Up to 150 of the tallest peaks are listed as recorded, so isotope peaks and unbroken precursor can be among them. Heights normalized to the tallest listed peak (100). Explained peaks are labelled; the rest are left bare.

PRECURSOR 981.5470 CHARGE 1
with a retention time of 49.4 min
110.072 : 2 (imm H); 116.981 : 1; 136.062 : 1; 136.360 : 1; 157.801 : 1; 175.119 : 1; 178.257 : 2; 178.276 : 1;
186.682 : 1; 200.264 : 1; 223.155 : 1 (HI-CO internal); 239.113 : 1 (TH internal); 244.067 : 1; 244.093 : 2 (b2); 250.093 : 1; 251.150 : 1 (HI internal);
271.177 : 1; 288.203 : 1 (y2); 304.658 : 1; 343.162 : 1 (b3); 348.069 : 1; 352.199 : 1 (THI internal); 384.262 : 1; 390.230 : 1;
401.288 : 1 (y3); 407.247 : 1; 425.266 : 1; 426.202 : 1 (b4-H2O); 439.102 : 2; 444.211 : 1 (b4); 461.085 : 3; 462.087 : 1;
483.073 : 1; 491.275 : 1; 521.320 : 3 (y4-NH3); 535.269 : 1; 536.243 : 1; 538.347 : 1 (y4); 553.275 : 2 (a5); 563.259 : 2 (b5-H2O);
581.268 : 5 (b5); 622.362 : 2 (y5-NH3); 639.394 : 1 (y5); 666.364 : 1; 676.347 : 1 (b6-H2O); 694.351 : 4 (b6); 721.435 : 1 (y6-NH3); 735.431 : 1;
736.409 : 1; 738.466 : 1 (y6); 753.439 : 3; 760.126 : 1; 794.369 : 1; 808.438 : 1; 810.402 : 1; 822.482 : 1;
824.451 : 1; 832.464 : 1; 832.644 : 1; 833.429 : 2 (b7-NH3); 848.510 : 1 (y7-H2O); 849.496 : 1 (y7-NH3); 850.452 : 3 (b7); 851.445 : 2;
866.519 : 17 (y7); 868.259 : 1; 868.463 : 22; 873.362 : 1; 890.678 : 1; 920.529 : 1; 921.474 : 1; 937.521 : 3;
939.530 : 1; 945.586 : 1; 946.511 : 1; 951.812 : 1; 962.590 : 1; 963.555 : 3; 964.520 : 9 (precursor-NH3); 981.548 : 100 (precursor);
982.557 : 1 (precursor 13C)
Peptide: DQVTHIRI - 99%
Theoretical neutral mass: 980.5403 Da
Explained intensity: 72%
Bonds covered: 7 of 7
Protein match: Tyrosine-protein phosphatase non-receptor type 6 (PTPN6, P29350)
Order not shown by the fragments: none

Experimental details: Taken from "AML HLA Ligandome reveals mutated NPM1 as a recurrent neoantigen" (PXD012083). Organism: Homo sapiens. Sample details: clinical group: acute myeloid leukemia; extract: HLA-bound peptides (immunoprecipitation). Digestion enzyme: none used. Which fragmentation method? HCD.